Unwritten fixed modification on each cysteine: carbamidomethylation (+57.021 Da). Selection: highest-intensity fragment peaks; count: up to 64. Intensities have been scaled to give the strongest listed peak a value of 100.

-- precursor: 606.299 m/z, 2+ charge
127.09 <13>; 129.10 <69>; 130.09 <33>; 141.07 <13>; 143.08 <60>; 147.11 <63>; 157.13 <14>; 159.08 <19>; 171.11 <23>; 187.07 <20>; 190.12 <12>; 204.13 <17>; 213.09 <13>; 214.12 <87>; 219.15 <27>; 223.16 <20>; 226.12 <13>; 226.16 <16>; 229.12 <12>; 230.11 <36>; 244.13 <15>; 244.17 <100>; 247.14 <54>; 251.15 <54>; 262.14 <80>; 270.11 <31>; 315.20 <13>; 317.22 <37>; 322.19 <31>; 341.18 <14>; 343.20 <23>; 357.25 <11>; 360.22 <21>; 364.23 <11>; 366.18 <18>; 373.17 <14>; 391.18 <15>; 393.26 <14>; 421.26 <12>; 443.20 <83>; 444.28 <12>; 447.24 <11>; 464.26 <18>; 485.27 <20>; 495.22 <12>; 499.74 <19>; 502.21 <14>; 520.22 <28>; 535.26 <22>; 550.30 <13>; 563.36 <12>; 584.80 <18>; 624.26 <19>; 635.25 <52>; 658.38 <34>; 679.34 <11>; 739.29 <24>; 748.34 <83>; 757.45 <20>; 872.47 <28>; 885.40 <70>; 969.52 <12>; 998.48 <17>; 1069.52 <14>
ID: [Carbamyl]-VALHLDEEDK
Probability correct: 0.99
Close rivals: n/a
Formula: C51H82N14O20
Theoretical neutral mass: 1210.5830 Da
Share of listed intensity explained: 56%
Protein: Kynureninase (KYNU, Q16719)
Position in protein: 29-38
Organism: Homo sapiens
Assigned peaks: 129.10 = y1-H2O; 130.09 = y1-NH3; 143.08 = b1; 147.11 = y1; 214.12 = b2; 223.16 = int(LH-CO); 229.12 = int(LD); 244.13 = y2-H2O; 251.15 = int(LH); 262.14 = y2; 322.19 = int(ALH); 364.23 = int(LHL); 366.18 = int(HLD); 373.17 = y3-H2O; 391.18 = y3; 443.20 = y7++; 464.26 = b4; 495.22 = int(HLDE); 499.74 = y8++; 502.21 = y4-H2O; 520.22 = y4; 535.26 = y9++; 635.25 = y5; 748.34 = y6; 885.40 = y7; 998.48 = y8; 1069.52 = y9

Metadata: Organism: Homo sapiens. Sample details: clinical group: histologically normal; time: adult; material: monocytes; extract: basic reversed-phase peptide fractionation; method: basic reversed-phase fractionation, LTQ Orbitrap Elite; fraction: 25. The proteins had been digested by trypsin. These are HCD spectra.